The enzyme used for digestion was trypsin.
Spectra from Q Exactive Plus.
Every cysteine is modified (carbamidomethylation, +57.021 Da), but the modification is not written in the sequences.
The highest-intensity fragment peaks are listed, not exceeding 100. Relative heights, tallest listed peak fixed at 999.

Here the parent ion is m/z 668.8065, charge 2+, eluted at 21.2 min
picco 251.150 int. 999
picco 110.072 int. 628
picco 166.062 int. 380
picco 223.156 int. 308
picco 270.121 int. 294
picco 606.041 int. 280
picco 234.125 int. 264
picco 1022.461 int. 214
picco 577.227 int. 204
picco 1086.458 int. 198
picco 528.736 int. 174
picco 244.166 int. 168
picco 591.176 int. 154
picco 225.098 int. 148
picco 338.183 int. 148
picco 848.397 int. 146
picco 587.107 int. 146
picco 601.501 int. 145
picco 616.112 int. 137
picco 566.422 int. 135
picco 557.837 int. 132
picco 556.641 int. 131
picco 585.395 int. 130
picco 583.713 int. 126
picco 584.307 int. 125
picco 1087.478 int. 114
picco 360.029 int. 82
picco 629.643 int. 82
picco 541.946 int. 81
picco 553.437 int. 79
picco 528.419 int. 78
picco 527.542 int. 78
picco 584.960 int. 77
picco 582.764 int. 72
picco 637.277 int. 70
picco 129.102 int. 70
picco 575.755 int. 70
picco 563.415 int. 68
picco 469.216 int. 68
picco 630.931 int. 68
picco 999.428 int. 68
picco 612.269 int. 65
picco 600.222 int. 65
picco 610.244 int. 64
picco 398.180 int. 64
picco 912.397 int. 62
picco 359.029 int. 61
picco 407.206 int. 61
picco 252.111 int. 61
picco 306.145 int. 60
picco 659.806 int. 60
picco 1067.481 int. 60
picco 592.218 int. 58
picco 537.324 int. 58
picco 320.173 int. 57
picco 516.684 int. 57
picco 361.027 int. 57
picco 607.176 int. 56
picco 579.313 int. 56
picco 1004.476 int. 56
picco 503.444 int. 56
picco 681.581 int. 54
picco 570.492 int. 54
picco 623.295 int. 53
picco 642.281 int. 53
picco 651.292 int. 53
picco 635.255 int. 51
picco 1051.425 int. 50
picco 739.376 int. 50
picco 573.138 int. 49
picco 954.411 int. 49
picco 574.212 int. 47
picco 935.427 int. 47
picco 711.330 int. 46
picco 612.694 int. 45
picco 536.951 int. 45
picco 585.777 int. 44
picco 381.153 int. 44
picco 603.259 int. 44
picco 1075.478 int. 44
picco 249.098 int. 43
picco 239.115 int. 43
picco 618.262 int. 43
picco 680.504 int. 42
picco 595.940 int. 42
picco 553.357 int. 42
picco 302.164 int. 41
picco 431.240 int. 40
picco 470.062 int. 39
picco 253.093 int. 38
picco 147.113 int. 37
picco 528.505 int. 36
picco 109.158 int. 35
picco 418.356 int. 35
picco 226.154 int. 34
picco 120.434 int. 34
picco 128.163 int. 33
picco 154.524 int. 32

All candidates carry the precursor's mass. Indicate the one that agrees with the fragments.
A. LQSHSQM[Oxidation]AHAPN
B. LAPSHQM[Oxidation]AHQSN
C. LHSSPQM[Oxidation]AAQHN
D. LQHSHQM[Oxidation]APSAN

Best fit: C

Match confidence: 0.98
Fragment matches: 110.072 immonium H, 223.156 a(2)+, 251.150 b(2)+, 252.111 y(2)-H2O+, 253.093 y(2)-NH3+, 270.121 y(2)+, 320.173 b(3)-H2O+, 338.183 b(3)+, 381.153 y(3)-NH3+, 398.180 y(3)+, 407.206 b(4)-H2O+, 469.216 y(4)+, 603.259 y(11)-H2O++, 612.269 y(11)++, 659.806 precursor-H2O++, 848.397 y(8)-CH4SO+, 912.397 y(8)+, 935.427 y(9)-CH4SO+, 999.428 y(9)+, 1022.461 y(10)-CH4SO+, 1067.481 b(10)+, 1086.458 y(10)+